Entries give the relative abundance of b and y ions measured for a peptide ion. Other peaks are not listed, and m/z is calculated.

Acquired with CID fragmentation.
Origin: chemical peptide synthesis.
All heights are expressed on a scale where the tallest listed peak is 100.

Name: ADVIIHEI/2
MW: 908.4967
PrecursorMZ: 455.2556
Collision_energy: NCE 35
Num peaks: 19
132.102 1 y1
187.071 17 b2
256.147 1 y4(2+)
261.145 2 y2
286.140 43 b3
312.689 1 y5(2+)
325.187 1 b6(2+)
362.224 30 y6(2+)
389.708 5 b7(2+)
398.203 32 y3
399.224 47 b4
419.737 1 y7(2+)
511.287 100 y4
512.308 41 b5
624.372 85 y5
649.367 6 b6
723.440 44 y6
778.409 6 b7
838.467 2 y7

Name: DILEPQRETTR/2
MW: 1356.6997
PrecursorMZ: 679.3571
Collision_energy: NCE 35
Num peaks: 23
229.118 4 b2
276.167 1 y2
342.202 3 b3
377.214 7 y3
395.712 1 y6(2+)
426.732 2 b7(2+)
444.238 33 y7(2+)
471.245 1 b4
491.254 1 b8(2+)
506.257 2 y4
508.760 2 y8(2+)
565.302 5 y9(2+)
592.301 1 b10(2+)
621.844 100 y10(2+)
662.358 3 y5
696.356 1 b6
852.457 2 b7
887.469 3 y7
981.500 6 b8
1016.512 1 y8
1082.548 1 b9
1129.596 1 y9
1183.595 4 b10

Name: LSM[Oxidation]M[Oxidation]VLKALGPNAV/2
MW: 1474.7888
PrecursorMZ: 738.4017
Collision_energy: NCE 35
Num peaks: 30
303.166 1 y3
348.159 1 b3
385.232 1 y8(2+)
400.219 14 y4
457.241 44 y5
491.308 1 y10(2+)
495.194 2 b4
510.285 1 b9(2+)
538.796 1 b10(2+)
570.325 16 y6
587.322 4 b11(2+)
594.263 11 b5
638.344 7 y12(2+)
641.362 10 y7
644.344 15 b12(2+)
679.862 68 b13(2+)
681.860 7 y13(2+)
707.347 20 b6
769.457 17 y8
835.442 7 b7
882.541 13 y9
906.479 19 b8
981.609 3 y10
1019.563 100 b9
1076.584 25 b10
1128.645 3 y11
1173.637 4 b11
1287.680 1 b12
1358.717 1 b13
1362.712 1 y13

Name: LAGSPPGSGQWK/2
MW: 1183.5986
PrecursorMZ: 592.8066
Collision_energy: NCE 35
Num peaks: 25
185.128 5 b2
242.150 2 b3
329.182 27 b4
333.192 2 y2
380.193 1 y7(2+)
426.235 3 b5
428.719 46 y8(2+)
461.251 1 y3
472.235 3 y9(2+)
500.746 8 y10(2+)
518.272 2 y4
523.287 1 b6
536.265 3 y11(2+)
580.309 1 b7
605.304 1 y5
662.326 1 y6
667.341 2 b8
724.362 1 b9
759.378 10 y7
852.421 2 b10
856.431 100 y8
943.463 2 y9
1000.485 13 y10
1038.500 1 b11
1071.522 1 y11

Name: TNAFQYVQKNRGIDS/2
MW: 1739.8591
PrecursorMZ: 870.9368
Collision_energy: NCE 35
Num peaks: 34
287.135 3 b3
334.161 1 y3
391.182 1 y4
395.214 1 y7(2+)
434.203 2 b4
459.244 1 y8(2+)
508.778 1 y9(2+)
547.283 3 y5
562.262 2 b5
590.309 1 y10(2+)
654.339 2 y11(2+)
661.326 12 y6
675.849 7 b11(2+)
704.360 3 b12(2+)
725.325 4 b6
727.873 9 y12(2+)
760.902 5 b13(2+)
763.392 7 y13(2+)
789.421 10 y7
818.416 100 b14(2+)
820.413 2 y14(2+)
824.394 3 b7
917.480 12 y8
952.452 2 b8
1016.548 9 y9
1080.547 1 b9
1179.612 12 y10
1194.590 1 b10
1307.670 5 y11
1350.691 1 b11
1407.713 1 b12
1454.739 2 y12
1520.797 1 b13
1525.776 1 y13

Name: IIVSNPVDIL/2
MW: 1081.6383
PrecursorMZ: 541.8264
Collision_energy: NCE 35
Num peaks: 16
227.175 14 b2
245.186 34 y2
326.244 13 b3
360.213 12 y3
413.276 15 b4
459.281 9 y4
527.319 72 b5
556.334 75 y5
624.372 2 b6
670.377 10 y6
723.440 37 b7
757.409 17 y7
838.467 100 b8
856.477 8 y8
951.551 81 b9
969.562 6 y9

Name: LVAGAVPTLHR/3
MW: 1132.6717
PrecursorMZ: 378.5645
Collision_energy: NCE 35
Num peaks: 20
156.593 1 y2(2+)
175.119 1 y1
213.135 27 y3(2+)
213.160 27 b2
284.197 2 b3
312.178 6 y2
312.185 6 y5(2+)
341.218 1 b4
361.719 2 y6(2+)
397.238 1 y7(2+)
412.255 1 b5
425.748 10 y8(2+)
461.267 100 y9(2+)
480.287 1 b10(2+)
510.801 7 y10(2+)
511.324 7 b6
526.310 1 y4
608.377 1 b7
623.362 5 y5
709.424 1 b8

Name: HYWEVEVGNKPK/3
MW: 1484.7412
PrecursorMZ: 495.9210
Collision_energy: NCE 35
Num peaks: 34
147.113 1 y1
243.655 2 y4(2+)
244.108 7 b3(2+)
244.166 7 y2
272.166 6 y5(2+)
301.130 10 b2
308.629 4 b4(2+)
321.700 37 y6(2+)
358.164 6 b5(2+)
372.261 2 y3
386.222 8 y7(2+)
422.685 9 b6(2+)
435.756 17 y8(2+)
472.219 5 b7(2+)
486.303 21 y4
487.209 21 b3
500.277 1 y9(2+)
500.730 1 b8(2+)
543.325 100 y5
557.751 1 b9(2+)
593.317 17 y10(2+)
616.251 58 b4
642.393 59 y6
670.325 5 b11(2+)
674.848 22 y11(2+)
715.320 42 b5
771.436 23 y7
844.362 56 b6
870.504 2 y8
943.431 3 b7
999.547 1 y9
1000.452 1 b8
1114.495 1 b9
1242.590 1 b10